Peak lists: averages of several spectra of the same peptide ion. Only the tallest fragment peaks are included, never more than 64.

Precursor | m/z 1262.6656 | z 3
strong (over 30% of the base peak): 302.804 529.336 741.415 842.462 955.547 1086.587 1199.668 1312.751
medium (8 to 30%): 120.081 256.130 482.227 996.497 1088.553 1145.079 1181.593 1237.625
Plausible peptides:
  ANPGTVTYPRPPDFTGTAFLEQLLIMLTPDPTALK 0.60
  other 0.40
Assignments: 120.081 imm. F, 256.130 int. PGT, 482.227 int. PDPTA, 529.336 y5, 741.415 y7, 842.462 y8, 955.547 y9, 1086.587 y10, 1199.668 y11, 1237.625 b23(2+), 1312.751 y12

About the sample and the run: The sample analysed here came from Escherichia coli. For these spectra the fragmentation method was HCD.